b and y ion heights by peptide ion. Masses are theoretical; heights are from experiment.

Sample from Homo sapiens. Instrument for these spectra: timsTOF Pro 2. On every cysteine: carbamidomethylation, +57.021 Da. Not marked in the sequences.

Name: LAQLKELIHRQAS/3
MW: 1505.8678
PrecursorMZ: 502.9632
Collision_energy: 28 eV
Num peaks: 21
299.656 341 y5 2+
313.187 378 b3
412.741 374 y7 2+
426.271 304 b4
461.247 719 y4
477.262 419 y8 2+
541.309 999 y9 2+
597.851 539 y10 2+
598.306 682 y5
661.881 321 y11 2+
665.901 489 b11 2+
683.409 148 b6
697.399 633 y12 2+
701.420 423 b12 2+
711.390 460 y6
796.493 206 b7
824.474 382 y7
953.516 514 y8
1046.636 234 b9
1081.611 173 y9
1194.695 243 y10

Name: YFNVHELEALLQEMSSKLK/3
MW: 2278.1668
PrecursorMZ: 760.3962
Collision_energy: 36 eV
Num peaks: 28
311.139 440 b2
425.182 461 b3
475.324 362 y4
516.743 621 b8 2+
532.294 290 y9 2+
552.261 388 b9 2+
562.356 430 y5
608.803 539 b10 2+
624.355 590 y11 2+
661.309 518 b5
665.346 575 b11 2+
693.396 751 y6
745.418 699 y13 2+
790.352 963 b6
809.940 533 y14 2+
822.439 440 y7
878.469 787 y15 2+
903.436 507 b7
928.003 714 y16 2+
950.498 999 y8
985.025 321 y17 2+
1032.479 492 b8
1058.559 424 y18 2+
1063.582 342 y9
1067.038 280 b18 2+
1103.516 481 b9
1216.600 109 b10
1329.684 57 b11

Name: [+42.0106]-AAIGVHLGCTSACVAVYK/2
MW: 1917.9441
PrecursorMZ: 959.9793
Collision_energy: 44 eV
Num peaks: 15
298.176 824 b3
310.176 891 y2
409.245 674 y3
480.282 999 y4
591.325 999 b6
704.409 932 b7
761.430 458 b8
897.450 599 y8
998.498 475 y9
1158.528 524 y10
1180.578 300 b12
1215.550 533 y11
1465.693 241 y13
1510.714 491 b15
1609.782 516 b16

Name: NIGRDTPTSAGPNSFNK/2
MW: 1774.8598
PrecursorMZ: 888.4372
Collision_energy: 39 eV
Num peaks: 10
657.331 500 b6
706.352 999 y6
754.384 110 b7
763.373 524 y7
855.432 987 b8
921.442 731 y9
1013.501 500 b10
1220.591 792 y12
1281.618 353 b13
1368.650 670 b14

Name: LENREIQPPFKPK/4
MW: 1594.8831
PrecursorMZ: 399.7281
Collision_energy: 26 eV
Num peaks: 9
321.664 63 b5 2+
357.221 747 y6 2+
372.261 447 y3
513.278 671 b4
519.329 818 y4
542.313 349 y9 2+
616.382 657 y5
642.321 454 b5
713.434 999 y6

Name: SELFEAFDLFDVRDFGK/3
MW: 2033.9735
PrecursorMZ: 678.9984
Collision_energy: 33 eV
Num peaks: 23
217.082 297 b2
330.166 363 b3
351.203 165 y3
477.234 297 b4
492.251 357 y8 2+
548.793 870 y9 2+
606.277 294 b5
606.306 393 y10 2+
622.331 324 y5
677.314 246 b6
679.841 567 y11 2+
715.359 915 y12 2+
721.399 102 y6
779.880 333 y13 2+
785.383 30 b13 2+
836.426 336 y7
853.415 999 y14 2+
909.957 597 y15 2+
983.495 168 y8
1096.579 33 y9
1211.605 138 y10
1429.711 72 y12
1558.754 156 y13

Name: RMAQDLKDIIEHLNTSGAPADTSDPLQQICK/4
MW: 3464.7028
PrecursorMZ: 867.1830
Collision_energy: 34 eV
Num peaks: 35
307.143 259 y2
420.228 255 y3
443.744 719 y7 2+
479.742 426 b8 2+
501.258 506 y8 2+
544.774 384 y9 2+
548.286 353 y4
592.826 496 b10 2+
595.298 437 y10 2+
602.271 255 b5
652.811 374 y11 2+
676.345 290 y5
725.877 157 b12 2+
736.856 999 y13 2+
772.375 479 y14 2+
789.429 311 y6
886.482 349 y7
889.965 381 b15 2+
933.481 318 b16 2+
958.477 297 b8
961.991 182 b17 2+
997.510 894 b18 2+
1001.508 653 y8
1081.555 384 b20 2+
1088.541 489 y9
1139.068 248 b21 2+
1141.540 349 y21 2+
1189.588 168 y10
1189.592 140 b22 2+
1233.108 486 b23 2+
1290.622 335 b24 2+
1304.615 168 y11
1312.137 238 y24 2+
1375.652 164 y12
1472.705 325 y13